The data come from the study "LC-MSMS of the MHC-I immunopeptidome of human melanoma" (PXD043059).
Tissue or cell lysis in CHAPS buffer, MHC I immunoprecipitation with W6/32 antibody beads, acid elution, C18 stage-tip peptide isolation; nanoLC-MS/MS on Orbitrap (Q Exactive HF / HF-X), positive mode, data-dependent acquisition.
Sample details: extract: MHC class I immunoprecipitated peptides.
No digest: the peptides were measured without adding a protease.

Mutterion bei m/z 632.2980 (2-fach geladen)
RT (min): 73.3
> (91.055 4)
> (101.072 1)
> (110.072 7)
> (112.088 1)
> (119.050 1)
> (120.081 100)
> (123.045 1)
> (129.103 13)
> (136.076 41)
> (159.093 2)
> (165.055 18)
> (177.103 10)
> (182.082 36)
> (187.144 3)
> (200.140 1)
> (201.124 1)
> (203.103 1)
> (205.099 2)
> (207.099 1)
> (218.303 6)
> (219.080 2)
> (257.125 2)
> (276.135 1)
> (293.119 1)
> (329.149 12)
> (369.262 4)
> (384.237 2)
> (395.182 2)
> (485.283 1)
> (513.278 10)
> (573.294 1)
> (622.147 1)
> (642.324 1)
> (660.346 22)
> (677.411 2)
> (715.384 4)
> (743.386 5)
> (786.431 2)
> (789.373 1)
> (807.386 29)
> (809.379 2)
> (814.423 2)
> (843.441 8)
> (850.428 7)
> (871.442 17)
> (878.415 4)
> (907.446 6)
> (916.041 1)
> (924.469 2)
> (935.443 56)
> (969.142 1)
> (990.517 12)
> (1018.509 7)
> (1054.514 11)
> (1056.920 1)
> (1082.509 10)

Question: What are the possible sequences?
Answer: RLNEFM(ox)AGFY
Estimated confidence: 99%
Lower-ranked matches: n/a

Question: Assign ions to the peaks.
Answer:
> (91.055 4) [?]
> (101.072 1) [?]
> (110.072 7) [?]
> (112.088 1) [immonium R-NH3]
> (119.050 1) [?]
> (120.081 100) [immonium F]
> (123.045 1) [?]
> (129.103 13) [?]
> (136.076 41) [immonium Y]
> (159.093 2) [?]
> (165.055 18) [?]
> (177.103 10) [GF-CO internal]
> (182.082 36) [y1+]
> (187.144 3) [?]
> (200.140 1) [?]
> (201.124 1) [?]
> (203.103 1) [?]
> (205.099 2) [GF internal]
> (207.099 1) [?]
> (218.303 6) [?]
> (219.080 2) [M(ox)A internal]
> (257.125 2) [?]
> (276.135 1) [AGF internal]
> (293.119 1) [?]
> (329.149 12) [y2+]
> (369.262 4) [?]
> (384.237 2) [b3+]
> (395.182 2) [b6-H2O++]
> (485.283 1) [a4+]
> (513.278 10) [b4+]
> (573.294 1) [?]
> (622.147 1) [?]
> (642.324 1) [b5-H2O+]
> (660.346 22) [b5+]
> (677.411 2) [?]
> (715.384 4) [?]
> (743.386 5) [b6-CH4SO+]
> (786.431 2) [?]
> (789.373 1) [b6-H2O+]
> (807.386 29) [b6+]
> (809.379 2) [?]
> (814.423 2) [b7-CH4SO+]
> (843.441 8) [?]
> (850.428 7) [a7+]
> (871.442 17) [b8-CH4SO+]
> (878.415 4) [b7+]
> (907.446 6) [a8+]
> (916.041 1) [?]
> (924.469 2) [?]
> (935.443 56) [b8+]
> (969.142 1) [?]
> (990.517 12) [?]
> (1018.509 7) [b9-CH4SO+]
> (1054.514 11) [a9+]
> (1056.920 1) [?]
> (1082.509 10) [b9+]

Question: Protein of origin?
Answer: Structural maintenance of chromosomes protein 4 (SMC4, Q9NTJ3), residues 1131 to 1140.

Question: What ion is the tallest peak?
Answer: m/z 120.081 is due to immonium F, that is, the immonium ion of phenylalanine.

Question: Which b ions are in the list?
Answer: b3, b4, b5, b6, b7, b8 and b9.